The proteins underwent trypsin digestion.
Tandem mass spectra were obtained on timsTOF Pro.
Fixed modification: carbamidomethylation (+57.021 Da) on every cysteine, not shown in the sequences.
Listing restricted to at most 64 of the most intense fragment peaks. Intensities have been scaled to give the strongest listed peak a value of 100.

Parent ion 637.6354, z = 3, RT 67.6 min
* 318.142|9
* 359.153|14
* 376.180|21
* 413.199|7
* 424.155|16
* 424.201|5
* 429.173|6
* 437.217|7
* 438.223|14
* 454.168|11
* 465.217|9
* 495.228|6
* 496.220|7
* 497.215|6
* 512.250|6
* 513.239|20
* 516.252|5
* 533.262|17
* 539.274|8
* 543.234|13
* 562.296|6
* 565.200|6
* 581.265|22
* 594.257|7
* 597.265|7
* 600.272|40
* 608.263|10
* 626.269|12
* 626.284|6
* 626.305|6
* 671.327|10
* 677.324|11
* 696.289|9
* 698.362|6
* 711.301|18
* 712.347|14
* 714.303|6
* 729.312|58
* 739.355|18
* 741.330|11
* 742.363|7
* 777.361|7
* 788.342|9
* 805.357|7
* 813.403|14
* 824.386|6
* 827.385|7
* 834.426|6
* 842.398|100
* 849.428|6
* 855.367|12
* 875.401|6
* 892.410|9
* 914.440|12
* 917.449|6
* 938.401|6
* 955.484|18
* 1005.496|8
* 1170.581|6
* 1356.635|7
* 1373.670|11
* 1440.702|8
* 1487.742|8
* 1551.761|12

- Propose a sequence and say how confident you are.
  FEM[Oxidation]LGFNTLLESHNDK, almost certain, 99%

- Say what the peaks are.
  y7 842.398 | y6 729.312 | y5 600.272 | y3 376.180 | y4 513.239 | y8 955.484 | y6-H2O 711.301 | b3 424.155 | y3-NH3 359.153 | b7 855.367 | internal SHND 454.168 | b6-CH4SO 677.324 | b6 741.330 | internal M[Oxidation]LGF 465.217 | y13 1487.742 | b9-CH4SO 1005.496 | y12-H2O 1356.635 | y4-NH3 496.220 | b5 594.257 | y7-H2O 824.386 | b8-H2O 938.401 | y10 1170.581 | y4-H2O 495.228